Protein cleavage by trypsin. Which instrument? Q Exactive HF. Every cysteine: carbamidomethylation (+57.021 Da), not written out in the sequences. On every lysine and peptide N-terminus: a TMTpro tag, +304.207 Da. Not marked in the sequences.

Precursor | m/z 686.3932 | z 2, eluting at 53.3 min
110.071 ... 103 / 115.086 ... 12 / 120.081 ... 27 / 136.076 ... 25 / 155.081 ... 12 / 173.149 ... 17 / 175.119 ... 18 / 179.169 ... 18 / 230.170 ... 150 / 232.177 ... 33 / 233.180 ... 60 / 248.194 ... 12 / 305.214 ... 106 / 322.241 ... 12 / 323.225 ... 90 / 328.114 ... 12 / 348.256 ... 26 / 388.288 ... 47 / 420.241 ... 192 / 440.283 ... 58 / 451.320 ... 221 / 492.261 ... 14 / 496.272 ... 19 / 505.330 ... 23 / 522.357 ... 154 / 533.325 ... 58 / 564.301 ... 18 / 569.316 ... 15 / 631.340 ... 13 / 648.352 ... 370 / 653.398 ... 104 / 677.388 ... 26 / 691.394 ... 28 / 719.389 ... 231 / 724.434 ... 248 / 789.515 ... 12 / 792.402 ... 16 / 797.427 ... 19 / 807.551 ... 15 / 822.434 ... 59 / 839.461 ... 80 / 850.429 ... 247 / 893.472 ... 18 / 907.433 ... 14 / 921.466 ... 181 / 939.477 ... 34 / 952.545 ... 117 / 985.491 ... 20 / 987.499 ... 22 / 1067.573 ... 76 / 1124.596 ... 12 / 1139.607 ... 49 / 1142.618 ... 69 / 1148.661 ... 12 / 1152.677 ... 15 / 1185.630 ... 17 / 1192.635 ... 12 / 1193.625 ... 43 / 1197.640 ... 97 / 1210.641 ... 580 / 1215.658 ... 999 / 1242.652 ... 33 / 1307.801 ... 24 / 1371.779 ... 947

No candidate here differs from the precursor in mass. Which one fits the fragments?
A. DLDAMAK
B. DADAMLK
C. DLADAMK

DLDAMAK, choice A.

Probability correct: 0.99
Marked peaks: 305.214 intact tag, 420.241 b1, 451.320 y1, 505.330 a2, 522.357 y2, 533.325 b2, 648.352 b3, 653.398 y3, 677.388 prec-18^2+, 691.394 a4, 719.389 b4, 724.434 y4, 822.434 y5-17, 839.461 y5, 850.429 b5, 893.472 a6, 921.466 b6, 952.545 y6, 1371.779 prec